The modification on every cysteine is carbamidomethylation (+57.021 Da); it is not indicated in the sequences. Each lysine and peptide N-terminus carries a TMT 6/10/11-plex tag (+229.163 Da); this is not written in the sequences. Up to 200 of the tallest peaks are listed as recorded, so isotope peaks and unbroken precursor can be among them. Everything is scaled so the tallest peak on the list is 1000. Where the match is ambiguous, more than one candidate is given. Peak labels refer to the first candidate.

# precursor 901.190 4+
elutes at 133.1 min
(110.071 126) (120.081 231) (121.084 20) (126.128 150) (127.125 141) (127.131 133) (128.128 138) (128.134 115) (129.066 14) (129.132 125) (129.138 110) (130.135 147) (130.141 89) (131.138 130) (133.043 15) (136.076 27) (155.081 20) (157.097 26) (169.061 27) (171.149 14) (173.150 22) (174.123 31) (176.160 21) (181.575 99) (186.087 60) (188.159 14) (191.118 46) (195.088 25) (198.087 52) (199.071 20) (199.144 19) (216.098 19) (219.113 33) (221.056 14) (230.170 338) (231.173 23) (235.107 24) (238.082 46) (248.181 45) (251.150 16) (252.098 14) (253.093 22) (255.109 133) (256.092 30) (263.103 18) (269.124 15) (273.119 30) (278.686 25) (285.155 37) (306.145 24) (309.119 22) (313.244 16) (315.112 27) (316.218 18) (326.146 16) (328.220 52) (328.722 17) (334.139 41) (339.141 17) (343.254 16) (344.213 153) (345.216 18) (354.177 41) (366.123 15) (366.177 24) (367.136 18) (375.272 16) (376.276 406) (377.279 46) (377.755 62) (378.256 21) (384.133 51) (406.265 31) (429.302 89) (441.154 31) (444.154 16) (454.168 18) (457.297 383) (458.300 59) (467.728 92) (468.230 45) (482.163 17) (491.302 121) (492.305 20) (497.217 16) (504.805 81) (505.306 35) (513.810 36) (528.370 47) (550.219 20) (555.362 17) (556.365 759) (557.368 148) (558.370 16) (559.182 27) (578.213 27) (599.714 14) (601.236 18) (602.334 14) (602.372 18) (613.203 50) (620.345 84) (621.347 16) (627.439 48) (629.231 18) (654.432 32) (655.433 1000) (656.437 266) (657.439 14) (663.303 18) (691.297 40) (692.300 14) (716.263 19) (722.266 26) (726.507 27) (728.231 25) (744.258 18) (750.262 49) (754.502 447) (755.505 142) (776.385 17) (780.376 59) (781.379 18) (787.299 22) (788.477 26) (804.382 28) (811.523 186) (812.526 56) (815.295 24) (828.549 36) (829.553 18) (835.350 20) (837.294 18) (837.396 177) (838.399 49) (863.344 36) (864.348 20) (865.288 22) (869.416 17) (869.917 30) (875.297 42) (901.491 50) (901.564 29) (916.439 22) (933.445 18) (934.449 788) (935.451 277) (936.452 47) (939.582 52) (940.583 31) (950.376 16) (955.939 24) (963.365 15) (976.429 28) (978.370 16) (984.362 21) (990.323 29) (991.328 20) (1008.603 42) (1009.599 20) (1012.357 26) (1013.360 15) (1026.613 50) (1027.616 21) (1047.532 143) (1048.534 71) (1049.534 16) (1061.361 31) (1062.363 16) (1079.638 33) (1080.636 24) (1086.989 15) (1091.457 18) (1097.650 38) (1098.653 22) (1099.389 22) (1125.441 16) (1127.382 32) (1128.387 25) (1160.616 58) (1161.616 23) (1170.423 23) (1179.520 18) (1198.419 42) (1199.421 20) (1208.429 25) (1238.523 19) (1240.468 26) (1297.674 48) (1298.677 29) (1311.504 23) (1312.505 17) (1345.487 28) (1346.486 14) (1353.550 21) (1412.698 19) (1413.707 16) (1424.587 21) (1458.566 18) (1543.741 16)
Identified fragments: 110.071 imm(H); 120.081 imm(F); 121.084 imm(F) 13C; 126.128 reporter ion; 127.125 reporter ion; 127.131 reporter ion; 128.128 reporter ion; 128.134 reporter ion; 129.132 reporter ion; 129.138 reporter ion; 130.135 reporter ion; 130.141 reporter ion; 131.138 reporter ion; 133.043 imm(C(cam)); 155.081 internal PG; 157.097 internal VG; 171.149 internal VV-CO; 186.087 internal GQ; 191.118 internal AF-CO; 195.088 internal GH; 198.087 internal QS-H2O; 199.144 internal VV; 216.098 internal QS; 219.113 internal AF; 230.170 cleaved tag; 231.173 cleaved tag 13C; 235.107 internal DF-CO; 251.150 internal HL; 253.093 internal DH; 255.109 internal GQS-H2O; 263.103 internal DF; 273.119 internal GQS; 285.155 internal VGQ; 306.145 internal SAF; 315.112 internal PGC; 316.218 a1; 334.139 internal FAD; 344.213 b1; 345.216 b1 13C; 366.177 internal DHL; 367.136 internal GDGH; 376.276 y1; 377.279 y1 13C; 384.133 internal HMD; 429.302 a2; 441.154 internal DGHM; 444.154 internal PGCE; 457.297 b2; 458.300 b2 13C; 467.728 y6^2; 468.230 y6^2 13C; 491.302 y2; 492.305 y2 13C; 497.217 internal MDHL; 528.370 a3; 556.365 b3; 557.368 b3 13C; 558.370 b3 13C2; 559.182 internal PGCED; 602.334 y3-H2O; 620.345 y3; 621.347 y3 13C; 627.439 a4; 655.433 b4; 656.437 b4 13C; 657.439 b4 13C2; 726.507 a5; 754.502 b5; 755.505 b5 13C; 780.376 y4; 781.379 y4 13C; 811.523 b6; 812.526 b6 13C; 837.396 y5; 838.399 y5 13C; 869.416 y13^2; 869.917 y13^2 13C; 916.439 y6-H2O; 934.449 y6; 935.451 y6 13C; 936.452 y6 13C2; 939.582 b7; 940.583 b7 13C; 1008.603 b8-H2O; 1009.599 b8-H2O 13C; 1026.613 b8; 1027.616 b8 13C; 1047.532 y7; 1048.534 y7 13C; 1049.534 y7 13C2; 1079.638 b9-H2O; 1080.636 b9-H2O 13C; 1097.650 b9; 1098.653 b9 13C; 1160.616 y8; 1161.616 y8 13C; 1179.520 y19^2; 1297.674 y9; 1298.677 y9 13C; 1412.698 y10; 1413.707 y10 13C; 1543.741 y11
Match: NLVVVGQSAFADFDGDGHMDHLLPGCEDK
ID confidence: secure
Modifications: only the fixed ones
Formula: C151[13C]8H243N39[15N]2O50S2
Explained intensity: 80%
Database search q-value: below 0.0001
Source protein: T-cell immunomodulatory protein (Itfg1, Q99KW9)
Protein positions: 253-281
Organism: Mus musculus

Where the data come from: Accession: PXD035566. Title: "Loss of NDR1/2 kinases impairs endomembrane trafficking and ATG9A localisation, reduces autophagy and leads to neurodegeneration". Source species: Mus musculus. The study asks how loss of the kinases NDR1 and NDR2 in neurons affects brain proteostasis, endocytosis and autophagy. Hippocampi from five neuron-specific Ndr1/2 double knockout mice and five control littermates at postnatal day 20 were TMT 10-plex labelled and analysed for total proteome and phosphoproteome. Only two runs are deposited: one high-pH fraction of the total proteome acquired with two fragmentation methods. Digestion: trypsin. For these measurements the instrument was Orbitrap Eclipse and fragmentation was done by HCD.